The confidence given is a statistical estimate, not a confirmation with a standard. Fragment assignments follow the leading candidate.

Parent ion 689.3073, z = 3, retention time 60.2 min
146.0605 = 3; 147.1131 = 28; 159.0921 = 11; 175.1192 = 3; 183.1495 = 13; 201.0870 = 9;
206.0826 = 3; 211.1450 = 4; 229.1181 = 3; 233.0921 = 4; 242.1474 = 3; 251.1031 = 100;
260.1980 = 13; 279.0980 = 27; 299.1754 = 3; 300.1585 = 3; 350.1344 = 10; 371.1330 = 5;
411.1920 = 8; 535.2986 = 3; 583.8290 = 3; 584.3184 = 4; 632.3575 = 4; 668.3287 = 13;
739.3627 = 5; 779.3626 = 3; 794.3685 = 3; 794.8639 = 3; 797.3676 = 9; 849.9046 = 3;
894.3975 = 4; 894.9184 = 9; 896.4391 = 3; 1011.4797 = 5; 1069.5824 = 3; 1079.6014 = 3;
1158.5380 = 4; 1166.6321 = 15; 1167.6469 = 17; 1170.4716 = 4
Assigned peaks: 147.1131 (y1 +K), 260.1980 (y2 +L), 411.1920 (y3 +C(triox)), 668.3287 (y5 +KE), 797.3676 (y6 +E), 896.4391 (y7 +V), 1011.4797 (y8 +D), 1158.5380 (y9 +F), 794.3685 (y12 2+ +WDK), 279.0980 (b2 +DY), 350.1344 (b3 +A), 1170.4716 (b9), 779.3626 (y6-H2O), 251.1031 (a2), 201.0870 (internal AE), 229.1181 (internal VE), 159.0921 (immonium W), 794.8639 (y12 2+ isotope)
Candidate: DYAEWDKFDVEKEC(triox)LK (good)
Chemical formula: C91H132N20O33S
Monoisotopic mass: 2064.8986 Da
Precursor mass error: +0.7 ppm
Intensity explained: 69%
Backbone bonds with an ion: 11 of 15
From protein: Sperm-associated antigen 1 (SPAG1, Q07617)
Residues: 157-172
Protein's organism: Homo sapiens

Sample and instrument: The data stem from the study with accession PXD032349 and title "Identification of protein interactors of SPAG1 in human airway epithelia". The sample was obtained from Homo sapiens. For digestion, trypsin was used. Instrument used: Q Exactive HF. Fragmentation used: HCD.